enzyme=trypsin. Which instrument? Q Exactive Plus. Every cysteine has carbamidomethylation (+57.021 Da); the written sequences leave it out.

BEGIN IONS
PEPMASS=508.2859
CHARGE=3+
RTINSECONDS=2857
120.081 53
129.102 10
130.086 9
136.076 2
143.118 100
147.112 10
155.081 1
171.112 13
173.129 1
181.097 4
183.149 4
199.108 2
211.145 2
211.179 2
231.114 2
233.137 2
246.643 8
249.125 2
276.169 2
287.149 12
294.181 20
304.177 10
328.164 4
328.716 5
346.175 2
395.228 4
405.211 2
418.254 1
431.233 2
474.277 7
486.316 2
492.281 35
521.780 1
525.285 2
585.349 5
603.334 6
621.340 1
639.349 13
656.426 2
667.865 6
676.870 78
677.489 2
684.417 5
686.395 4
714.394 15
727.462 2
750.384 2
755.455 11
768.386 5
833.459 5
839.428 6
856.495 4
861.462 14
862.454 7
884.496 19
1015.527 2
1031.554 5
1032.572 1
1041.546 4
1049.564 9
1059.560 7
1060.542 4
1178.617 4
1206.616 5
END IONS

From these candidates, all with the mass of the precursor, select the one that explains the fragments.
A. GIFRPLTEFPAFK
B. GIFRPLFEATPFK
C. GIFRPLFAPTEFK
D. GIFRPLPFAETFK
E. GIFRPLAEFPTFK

E

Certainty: 99%
What each peak is:
  120.08 imm F
  129.10 y1-18
  130.09 y1-17
  143.12 a2
  147.11 y1
  171.11 b2
  181.10 PT-18 internal
  183.15 PL-28 internal
  199.11 PT internal
  211.15 PL internal
  231.11 TF-18 internal
  246.64 y4^2
  249.13 TF internal
  276.17 y2-18
  294.18 y2
  304.18 FR internal
  328.16 FPT-18 internal
  346.18 FPT internal
  395.23 y3
  474.28 b4
  492.28 y4
  525.29 y9^2
  603.33 y10^2
  621.34 y5-18
  639.35 y5
  656.43 a6
  667.87 y11-18^2
  676.87 y11^2
  684.42 b6
  727.46 a7
  750.38 y6-18
  755.46 b7
  768.39 y6
  839.43 y7
  884.50 b8
  1049.56 y9